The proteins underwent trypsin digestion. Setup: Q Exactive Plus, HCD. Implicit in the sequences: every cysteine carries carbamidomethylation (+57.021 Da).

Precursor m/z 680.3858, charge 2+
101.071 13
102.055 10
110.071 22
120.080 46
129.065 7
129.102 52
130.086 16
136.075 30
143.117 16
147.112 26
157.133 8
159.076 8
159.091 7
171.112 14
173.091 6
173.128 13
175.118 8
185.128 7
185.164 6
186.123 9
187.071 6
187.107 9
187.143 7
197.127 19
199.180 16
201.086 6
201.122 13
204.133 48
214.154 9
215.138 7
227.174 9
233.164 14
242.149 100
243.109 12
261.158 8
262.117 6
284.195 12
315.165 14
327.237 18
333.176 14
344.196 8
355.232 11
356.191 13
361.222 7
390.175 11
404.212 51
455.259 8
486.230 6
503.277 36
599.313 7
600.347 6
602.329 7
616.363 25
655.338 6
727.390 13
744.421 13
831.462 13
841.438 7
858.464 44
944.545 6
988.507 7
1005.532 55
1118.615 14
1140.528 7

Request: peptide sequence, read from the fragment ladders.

The neutral mass is 1358.757 Da for the 2+ precursor at m/z 680.3858.

y ladder (C-terminus first), start = water + proton (19.018):
y1 147.112: +128.094 = K
y2 204.133: +57.021 = G
y3 333.176: +129.043 = E
y4 404.212: +71.036 = A
y5 503.277: +99.065 = V
y6 616.363: +113.086 = L/I
y7 744.421: +128.058 = Q
y8 858.464: +114.043 = N
y9 1005.532: +147.068 = F
y10 1118.615: +113.083 = L/I
From: last y ion; to: whole peptide (MH+); difference: 241.15 = a mass that would fit L/I + Q

b series (read from the N-terminus; start 1.007, a proton):
b 129.065: +128.058 = a mass that would fit Q, or A + G
b 242.149: +113.084 = L/I
b 355.232: +113.083 = L/I

These steps get as far as {128.058}LLFNQLVAEGK, leaving the gaps open. Mass does not tell L from I, so L stands for either.

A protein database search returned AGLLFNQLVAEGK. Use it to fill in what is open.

128.058 Da is AG, whose residues add up to 128.059.
Its calculated mass is 1358.756 Da, and the precursor gives 1358.757.

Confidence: near certain
What each peak is:
a2	101.071
immonium E	102.055
immonium F	120.080
b2	129.065
y1-H2O	129.102
y1-NH3	130.086
internal GL-CO	143.117
y1	147.112
internal EG-CO	159.076
internal GL	171.112
internal AE-CO	173.091
y2-H2O	186.123
internal EG	187.071
y2-NH3	187.107
internal LL-CO	199.180
internal AE	201.086
y2	204.133
a3	214.154
internal LL	227.174
internal LF-CO	233.164
b3	242.149
internal NQ	243.109
internal LF	261.158
internal FN	262.117
internal GLL	284.195
y3-H2O	315.165
a4	327.237
y3	333.176
b4	355.232
internal NQL	356.191
internal FNQ	390.175
y4	404.212
internal NQLV	455.259
y5	503.277
b6-NH3	599.313
y6	616.363
y7	744.421
y8-NH3	841.438
y8	858.464
y9-NH3	988.507
y9	1005.532
y10	1118.615